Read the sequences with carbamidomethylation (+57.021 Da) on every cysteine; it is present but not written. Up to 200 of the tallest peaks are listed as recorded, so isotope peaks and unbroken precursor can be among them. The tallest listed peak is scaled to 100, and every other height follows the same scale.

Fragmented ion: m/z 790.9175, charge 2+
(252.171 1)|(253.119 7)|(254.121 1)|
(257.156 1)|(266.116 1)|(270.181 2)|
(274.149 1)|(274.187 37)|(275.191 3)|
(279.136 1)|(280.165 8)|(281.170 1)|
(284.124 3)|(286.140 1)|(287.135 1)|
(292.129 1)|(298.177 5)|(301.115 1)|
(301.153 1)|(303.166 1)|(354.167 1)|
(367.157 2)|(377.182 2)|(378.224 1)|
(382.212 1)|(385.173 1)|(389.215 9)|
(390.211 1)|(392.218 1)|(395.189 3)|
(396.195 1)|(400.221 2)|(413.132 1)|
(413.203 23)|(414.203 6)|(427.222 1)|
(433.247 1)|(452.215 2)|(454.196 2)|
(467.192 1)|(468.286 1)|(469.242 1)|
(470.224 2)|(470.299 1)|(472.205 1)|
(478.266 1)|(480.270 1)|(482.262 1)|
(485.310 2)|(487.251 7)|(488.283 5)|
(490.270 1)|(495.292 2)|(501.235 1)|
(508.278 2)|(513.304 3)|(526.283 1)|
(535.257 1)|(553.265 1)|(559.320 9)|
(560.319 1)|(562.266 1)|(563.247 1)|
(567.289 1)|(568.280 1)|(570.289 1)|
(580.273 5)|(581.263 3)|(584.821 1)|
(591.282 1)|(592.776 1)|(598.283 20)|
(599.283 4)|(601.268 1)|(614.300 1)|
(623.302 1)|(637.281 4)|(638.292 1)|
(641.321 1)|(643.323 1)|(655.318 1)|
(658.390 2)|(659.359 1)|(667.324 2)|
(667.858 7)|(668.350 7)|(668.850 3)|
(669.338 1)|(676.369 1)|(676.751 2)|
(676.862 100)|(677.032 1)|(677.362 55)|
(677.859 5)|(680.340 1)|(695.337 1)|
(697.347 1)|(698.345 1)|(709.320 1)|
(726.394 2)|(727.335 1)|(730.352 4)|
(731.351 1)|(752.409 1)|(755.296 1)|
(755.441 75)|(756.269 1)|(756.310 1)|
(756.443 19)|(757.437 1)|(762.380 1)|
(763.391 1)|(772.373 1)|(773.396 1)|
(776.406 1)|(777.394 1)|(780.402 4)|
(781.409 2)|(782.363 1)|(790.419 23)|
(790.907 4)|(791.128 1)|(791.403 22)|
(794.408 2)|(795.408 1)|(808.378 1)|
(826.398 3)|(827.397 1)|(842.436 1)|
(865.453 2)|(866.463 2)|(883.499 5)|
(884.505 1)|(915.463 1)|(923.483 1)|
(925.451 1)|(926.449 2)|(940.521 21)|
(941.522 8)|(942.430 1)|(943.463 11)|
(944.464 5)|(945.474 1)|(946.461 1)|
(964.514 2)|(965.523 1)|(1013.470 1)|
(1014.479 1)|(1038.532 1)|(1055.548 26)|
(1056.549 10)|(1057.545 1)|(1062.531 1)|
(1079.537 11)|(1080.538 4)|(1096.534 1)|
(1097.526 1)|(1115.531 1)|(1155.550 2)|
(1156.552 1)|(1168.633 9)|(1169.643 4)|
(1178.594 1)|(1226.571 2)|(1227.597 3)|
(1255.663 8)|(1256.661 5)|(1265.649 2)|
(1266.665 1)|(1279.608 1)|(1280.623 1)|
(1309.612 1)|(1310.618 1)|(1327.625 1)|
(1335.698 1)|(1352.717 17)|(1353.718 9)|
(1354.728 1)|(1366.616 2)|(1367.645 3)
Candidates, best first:
1. EVPSLDGQPVAVDVR [0.99]
Modifications: none
Elemental formula: C68H113N19O24
Calculated mass: 1579.8206 Da
Backbone bonds with an ion: 13 of 14
Source protein: Sigma-54 dependent transcriptional regulator, Fis family (MXAN_4899, Q1D2R7)
Order not fixed by the main ion series: V14-R15
Assigned peaks: 270.181: VAV internal; 274.187: y2; 275.191: y2 isotope; 286.140: LDG internal; 298.177: a3; 301.115: DGQ internal; 378.224: y7++; 389.215: y3; 395.189: b4-H2O; 396.195: b4-H2O isotope; 413.203: b4; 414.203: b4 isotope; 433.247: y8-H2O++; 470.224: PSLDG internal; 482.262: PVAVD internal; 488.283: y4; 508.278: b5-H2O; 526.283: b5; 559.320: y5; 560.319: y5 isotope; 584.821: y11++; 598.283: PSLDGQ internal; 599.283: PSLDGQ internal isotope; 623.302: b6-H2O; 658.390: y6; 667.858: y13-H2O++; 668.350: y13-NH3++; 668.850: y13-NH3++ isotope; 676.862: y13++; 677.362: y13++ isotope; 677.859: y13++ 2nd isotope; 726.394: y14++; 755.441: y7; 756.443: y7 isotope; 808.378: b8-H2O; 826.398: b8; 827.397: b8 isotope; 883.499: y8; 884.505: y8 isotope; 940.521: y9; 941.522: y9 isotope; 1055.548: y10; 1056.549: y10 isotope; 1057.545: y10 2nd isotope; 1168.633: y11; 1169.643: y11 isotope; 1255.663: y12; 1256.661: y12 isotope; 1335.698: y13-NH3; 1352.717: y13; 1353.718: y13 isotope; 1354.728: y13 2nd isotope

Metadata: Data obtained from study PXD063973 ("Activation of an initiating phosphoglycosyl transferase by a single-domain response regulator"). The sample was sourced from Myxococcus xanthus DK 1622. The sample: strain: DK1622 background; material: cells. Proteolysis: trypsin. Peptides were fragmented with HCD and the spectra were recorded on Orbitrap Exploris 480.